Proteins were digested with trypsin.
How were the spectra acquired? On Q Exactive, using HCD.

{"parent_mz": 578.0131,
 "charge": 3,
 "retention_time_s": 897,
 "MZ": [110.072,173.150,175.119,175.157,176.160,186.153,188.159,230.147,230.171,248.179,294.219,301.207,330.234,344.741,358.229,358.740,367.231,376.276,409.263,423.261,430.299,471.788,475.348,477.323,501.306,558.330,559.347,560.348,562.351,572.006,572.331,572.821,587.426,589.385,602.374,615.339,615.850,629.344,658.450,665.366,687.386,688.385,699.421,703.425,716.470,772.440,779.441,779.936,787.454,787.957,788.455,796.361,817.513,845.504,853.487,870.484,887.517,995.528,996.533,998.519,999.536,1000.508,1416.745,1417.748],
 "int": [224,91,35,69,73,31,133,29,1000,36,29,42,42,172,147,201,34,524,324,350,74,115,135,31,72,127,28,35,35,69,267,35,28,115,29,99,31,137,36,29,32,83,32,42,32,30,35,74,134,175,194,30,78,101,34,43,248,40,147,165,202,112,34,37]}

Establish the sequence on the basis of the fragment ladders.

The precursor ion (m/z 578.0131, charge 3+) has a neutral mass of 1731.017 Da.

From the C-terminus, the y series, with water plus one proton (19.018) as its origin:
y1 376.276: +357.258 = K(+229.16)
y2 475.348: +99.072 = V
y3 589.385: +114.037 = N
y4 703.425: +114.040 = N
y6 887.517: +184.092 = a gap that fits P + S (order open)
Last y -> MH+ (whole peptide): 844.51 = a gap (residues unknown)

b series read N-terminus first; origin at a proton (1.007):
b1 587.426: +586.419 = K(+229.16) with the terminal +229.16
b2 716.470: +129.044 = E
b3 845.504: +129.034 = E

The steps fix [+229.1629]-K[+229.1629]EE[184.092]NNVK[+229.1629], where a mass stands for residues that they leave open.

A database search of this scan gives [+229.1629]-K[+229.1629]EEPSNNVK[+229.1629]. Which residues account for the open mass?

- PS: calculated 184.085, observed 184.092
The peptide's calculated mass is 1731.014 Da.

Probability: 99%
Interpreted peaks: 376.276 y1 | 475.348 y2 | 589.385 y3 | 703.425 y4 | 887.517 y6 | 587.426 b1 | 294.219 b1(2+) | 716.470 b2 | 358.740 b2(2+) | 845.504 b3 | 423.261 b3(2+) | 471.788 b4(2+) | 572.331 b6(2+) | 629.344 b7(2+) | 772.440 y5-H2O | 870.484 y6-NH3 | 999.536 y7-NH3 | 817.513 a3 | 572.006 p-H2O(3+) | 230.171 whole tag